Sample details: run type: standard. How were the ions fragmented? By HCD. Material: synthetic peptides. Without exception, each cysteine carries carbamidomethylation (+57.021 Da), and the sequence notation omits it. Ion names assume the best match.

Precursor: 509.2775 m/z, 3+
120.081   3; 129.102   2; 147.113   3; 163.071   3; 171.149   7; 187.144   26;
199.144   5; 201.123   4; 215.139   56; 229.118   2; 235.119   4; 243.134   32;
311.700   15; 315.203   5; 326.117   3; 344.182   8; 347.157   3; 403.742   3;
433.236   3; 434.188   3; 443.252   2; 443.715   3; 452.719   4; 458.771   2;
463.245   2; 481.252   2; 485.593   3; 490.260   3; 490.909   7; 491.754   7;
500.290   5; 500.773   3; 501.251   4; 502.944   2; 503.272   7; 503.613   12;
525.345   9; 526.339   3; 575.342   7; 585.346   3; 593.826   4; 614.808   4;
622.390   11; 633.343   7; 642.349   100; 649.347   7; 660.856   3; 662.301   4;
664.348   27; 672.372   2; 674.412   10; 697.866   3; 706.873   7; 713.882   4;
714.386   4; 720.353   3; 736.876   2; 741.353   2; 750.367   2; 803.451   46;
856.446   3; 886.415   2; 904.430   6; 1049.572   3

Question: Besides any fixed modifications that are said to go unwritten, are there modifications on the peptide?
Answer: No reportable modification.

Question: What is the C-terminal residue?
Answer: The residue is lysine (K).

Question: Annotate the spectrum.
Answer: [(129.102, "y1-H2O"), (147.113, "y1"), (201.123, "y2-NH3"), (215.139, "a2"), (235.119, "internal PH"), (243.134, "b2"), (311.700, "y6^2"), (315.203, "y3"), (403.742, "y8^2"), (443.715, "b8-H2O^2"), (452.719, "b8^2"), (501.251, "b9^2"), (503.272, "precursor-H2O^3"), (525.345, "y5"), (593.826, "y11^2"), (622.390, "y6"), (633.343, "y12-H2O^2"), (642.349, "y12^2"), (662.301, "internal PHWGPS"), (697.866, "y13-H2O^2"), (706.873, "y13^2"), (720.353, "b6"), (886.415, "b8-H2O"), (904.430, "b8"), (1049.572, "y10")]

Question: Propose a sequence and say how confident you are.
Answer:
  LEPHWGPSPPLPAK (very strong)

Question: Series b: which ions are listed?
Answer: b2, b6, b8 and b9.

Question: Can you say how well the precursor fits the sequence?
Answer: The calculated m/z equals 509.2769; accordingly, the error equals +1.2 ppm.